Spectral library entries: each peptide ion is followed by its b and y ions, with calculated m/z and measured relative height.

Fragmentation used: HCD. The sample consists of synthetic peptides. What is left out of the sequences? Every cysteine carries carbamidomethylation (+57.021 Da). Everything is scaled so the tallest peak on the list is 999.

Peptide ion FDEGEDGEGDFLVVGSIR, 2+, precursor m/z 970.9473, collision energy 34
175.12 730 y1
263.10 579 b2
288.20 131 y2
375.24 165 y3
392.15 75 b3
432.26 927 y4
449.17 113 b4
531.32 787 y5
630.39 449 y6
743.48 305 y7
890.55 627 y8
1005.57 148 y9
1062.59 999 y10
1191.64 290 y11
1248.66 742 y12
1363.69 671 y13
1492.73 147 y14
1549.75 276 y15

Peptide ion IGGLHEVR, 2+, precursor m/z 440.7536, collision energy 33
171.11 62 b2
175.12 999 y1
228.13 720 b3
270.65 394 y4++
274.19 216 y2
327.19 23 y5++
403.23 143 y3
540.29 308 y4
653.37 128 y5

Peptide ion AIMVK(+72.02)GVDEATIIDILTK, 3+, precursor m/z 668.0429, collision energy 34
147.11 114 y1
185.13 385 b2
248.16 361 y2
316.17 335 b3
351.72 19 y6++
361.24 274 y3
408.27 23 y7++
415.24 133 b4
474.33 293 y4
589.36 419 y5
615.35 157 b5
616.34 72 y11++
672.37 110 b6
702.44 999 y6
771.44 109 b7
815.52 391 y7
886.47 75 b8
916.57 407 y8
987.61 113 y9
1015.51 90 b9
1086.55 42 b10
1116.65 24 y10
1187.60 11 b11
1231.68 79 y11
1387.77 47 y13

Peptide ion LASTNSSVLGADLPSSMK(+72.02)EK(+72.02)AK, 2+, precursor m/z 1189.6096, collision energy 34
147.11 47 y1
185.13 76 b2
218.15 57 y2
418.27 190 y3
547.31 198 y4
747.42 184 y5
878.47 101 y6
965.50 173 y7
1052.53 114 y8
1116.55 73 b12
1116.56 73 b21++
1149.58 999 y9
1262.67 308 y10
1377.69 193 y11
1448.73 129 y12
1505.75 496 y13
1618.84 300 y14
1717.90 63 y15

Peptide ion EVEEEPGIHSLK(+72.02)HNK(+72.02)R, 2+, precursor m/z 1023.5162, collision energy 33
175.12 254 y1
229.12 99 b2
358.16 92 b3
375.24 144 y2
487.20 117 b4
489.28 127 y3
582.32 170 y8++
626.34 181 y4
715.90 999 y11++
826.45 264 y5
844.94 62 y13++
939.54 139 y6
1020.46 78 b9
1026.57 472 y7
1163.63 563 y8
1276.71 96 y9
1333.73 190 y10
1430.79 624 y11
1559.83 82 y12

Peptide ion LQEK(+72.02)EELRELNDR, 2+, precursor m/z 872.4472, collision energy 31
175.12 999 y1
242.15 190 b2
290.15 78 y2
371.19 107 b3
401.71 3 y6++
404.19 45 y3
415.20 7 b6++
458.25 92 y7++
517.27 187 y4
522.78 100 y8++
571.31 40 b4
587.30 21 y9++
614.31 16 b9++
646.32 51 y5
687.35 184 y10++
700.35 10 b5
727.88 7 b11++
751.88 10 y11++
785.39 109 b12++
802.42 3 y6
815.91 150 y12++
915.50 69 y7
942.48 12 b7
1044.54 5 y8
1098.58 25 b8
1227.62 77 b9
1340.71 44 b10
1454.75 40 b11
1569.78 381 b12